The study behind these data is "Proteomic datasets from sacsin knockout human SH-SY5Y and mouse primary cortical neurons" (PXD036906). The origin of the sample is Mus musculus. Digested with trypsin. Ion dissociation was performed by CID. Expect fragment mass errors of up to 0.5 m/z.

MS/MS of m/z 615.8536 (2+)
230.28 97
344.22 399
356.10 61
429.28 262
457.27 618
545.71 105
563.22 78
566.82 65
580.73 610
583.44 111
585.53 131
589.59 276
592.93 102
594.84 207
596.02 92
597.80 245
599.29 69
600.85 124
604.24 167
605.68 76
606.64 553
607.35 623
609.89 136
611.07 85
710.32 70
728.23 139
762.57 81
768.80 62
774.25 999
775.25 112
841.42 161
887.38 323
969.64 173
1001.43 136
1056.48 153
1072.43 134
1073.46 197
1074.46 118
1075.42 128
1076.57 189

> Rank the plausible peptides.
(+229.16)-NLPSSIQSR, 0.99

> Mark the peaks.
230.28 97 ?
344.22 399 b1
356.10 61 ?
429.28 262 a2
457.27 618 b2
545.71 105 ?
563.22 78 ?
566.82 65 ?
580.73 610 ?
583.44 111 ?
585.53 131 ?
589.59 276 ?
592.93 102 ?
594.84 207 ?
596.02 92 ?
597.80 245 ?
599.29 69 ?
600.85 124 ?
604.24 167 ?
605.68 76 ?
606.64 553 precursor-H2O²⁺
607.35 623 ?
609.89 136 ?
611.07 85 ?
710.32 70 b5-H2O
728.23 139 b5
762.57 81 ?
768.80 62 ?
774.25 999 y7
775.25 112 y7 isotope
841.42 161 b6
887.38 323 y8
969.64 173 b7
1001.43 136 ?
1056.48 153 b8
1072.43 134 ?
1073.46 197 ?
1074.46 118 ?
1075.42 128 ?
1076.57 189 ?